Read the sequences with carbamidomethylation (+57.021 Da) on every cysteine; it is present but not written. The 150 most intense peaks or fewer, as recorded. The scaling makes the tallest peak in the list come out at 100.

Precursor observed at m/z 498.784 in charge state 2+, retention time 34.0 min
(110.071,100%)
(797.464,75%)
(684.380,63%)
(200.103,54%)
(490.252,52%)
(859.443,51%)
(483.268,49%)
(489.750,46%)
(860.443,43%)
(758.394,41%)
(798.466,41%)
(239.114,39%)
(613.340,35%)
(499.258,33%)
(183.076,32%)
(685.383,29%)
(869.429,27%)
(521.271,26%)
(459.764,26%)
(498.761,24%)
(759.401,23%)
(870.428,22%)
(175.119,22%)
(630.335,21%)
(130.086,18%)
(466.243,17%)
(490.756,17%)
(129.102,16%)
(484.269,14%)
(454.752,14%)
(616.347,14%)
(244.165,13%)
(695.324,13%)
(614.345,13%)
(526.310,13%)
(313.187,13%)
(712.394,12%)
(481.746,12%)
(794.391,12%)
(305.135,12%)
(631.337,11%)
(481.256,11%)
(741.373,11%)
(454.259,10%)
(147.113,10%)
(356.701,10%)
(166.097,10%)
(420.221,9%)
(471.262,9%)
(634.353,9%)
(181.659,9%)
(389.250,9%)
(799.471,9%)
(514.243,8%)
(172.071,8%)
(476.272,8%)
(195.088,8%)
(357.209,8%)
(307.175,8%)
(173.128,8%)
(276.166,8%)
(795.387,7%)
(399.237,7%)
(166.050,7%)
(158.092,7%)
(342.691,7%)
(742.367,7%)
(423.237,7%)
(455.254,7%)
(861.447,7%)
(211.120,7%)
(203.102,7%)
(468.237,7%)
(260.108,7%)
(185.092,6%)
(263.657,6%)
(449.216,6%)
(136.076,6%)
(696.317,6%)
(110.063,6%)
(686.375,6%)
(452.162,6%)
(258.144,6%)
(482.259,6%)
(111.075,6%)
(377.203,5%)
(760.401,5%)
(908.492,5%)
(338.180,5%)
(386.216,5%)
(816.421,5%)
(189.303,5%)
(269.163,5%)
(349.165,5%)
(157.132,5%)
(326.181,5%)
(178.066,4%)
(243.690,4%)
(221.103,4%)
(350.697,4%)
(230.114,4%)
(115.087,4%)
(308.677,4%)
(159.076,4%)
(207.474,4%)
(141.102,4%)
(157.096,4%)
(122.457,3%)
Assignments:
- 175.119: y1
- 276.166: y2
- 389.250: y3
- 526.310: y4
- 263.657: y4++
- 613.340: y5
- 307.175: y5++
- 684.380: y6
- 342.691: y6++
- 797.464: y7
- 399.237: y7++
- 200.103: b2
- 313.187: b3
- 471.262: b5
- 158.092: y1-NH3
- 908.492: y8-NH3
- 454.259: y8-H2O++
- 454.752: y8-NH3++
- 183.076: b2-NH3
- 338.180: int(SHL)
- 110.071: imm. H
- 111.075: imm. H isotope
- 455.254: y8-NH3++ isotope
- 614.345: y5 isotope
- 685.383: y6 isotope
- 798.466: y7 isotope
- 799.471: y7 2nd isotope
Potential peptides:
  AQLASHLTR [0.99]
Theoretical neutral mass: 995.5512 Da
Matched intensity: 37%
Backbone bonds with an ion: 7 of 8
Organism: Mycobacterium tuberculosis
Precursor neutral mass: 995.553 Da
Specificity: one end was not made by the enzyme

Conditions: Species sampled: Mycobacterium tuberculosis H37Rv. Protein cleavage by trypsin. Instrument used: Orbitrap Eclipse.